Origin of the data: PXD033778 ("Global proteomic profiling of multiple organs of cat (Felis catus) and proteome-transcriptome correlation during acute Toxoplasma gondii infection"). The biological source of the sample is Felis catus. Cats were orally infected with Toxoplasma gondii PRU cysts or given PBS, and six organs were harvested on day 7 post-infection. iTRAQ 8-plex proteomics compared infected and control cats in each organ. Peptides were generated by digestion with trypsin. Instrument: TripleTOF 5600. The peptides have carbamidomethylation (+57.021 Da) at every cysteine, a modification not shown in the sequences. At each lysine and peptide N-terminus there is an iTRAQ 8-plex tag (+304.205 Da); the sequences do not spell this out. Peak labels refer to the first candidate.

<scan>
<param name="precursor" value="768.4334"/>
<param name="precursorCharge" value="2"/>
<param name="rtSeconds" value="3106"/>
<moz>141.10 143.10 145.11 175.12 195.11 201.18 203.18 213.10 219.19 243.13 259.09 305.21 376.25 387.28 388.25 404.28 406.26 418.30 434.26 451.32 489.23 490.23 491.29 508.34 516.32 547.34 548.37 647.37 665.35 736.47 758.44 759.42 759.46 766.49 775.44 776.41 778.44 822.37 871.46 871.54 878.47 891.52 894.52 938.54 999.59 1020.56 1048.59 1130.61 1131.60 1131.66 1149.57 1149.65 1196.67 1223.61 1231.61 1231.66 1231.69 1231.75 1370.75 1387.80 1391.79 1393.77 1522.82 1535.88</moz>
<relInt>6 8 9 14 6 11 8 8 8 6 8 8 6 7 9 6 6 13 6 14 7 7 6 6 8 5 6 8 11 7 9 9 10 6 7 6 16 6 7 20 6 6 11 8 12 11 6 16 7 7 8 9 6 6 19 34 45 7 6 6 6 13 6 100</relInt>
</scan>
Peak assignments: y1+ +R 175.12, y4+ +ELV 516.32, y6+ +LE 758.44, y7+ +L 871.54, y8+ +Q 999.59, y9+ +M 1130.61, b1+ +T 406.26, b3+ +MQ 665.35, b4+ +L 778.44, b5+ +L 891.52, b6+ +E 1020.56, y8-H2O++ 491.29, b7-H2O+ 1131.60, tag ion 305.21
Sequence: TMQLLEELVR
Reliability: 99%
Lower-ranked matches: n/a
Formula: C60[13C]7H118N17[15N]O20S
Calculated mass: 1534.8696 Da
Mass error: -11.3 ppm
Bond coverage: 7 of 9
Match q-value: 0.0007
Protein: FRY like transcription coactivator (FRYL, A0ABI7W339)
Protein positions: 1451-1460
Taxon: Felis catus
Measured neutral mass: 1534.852 Da
Order not shown by the fragments: E7-V9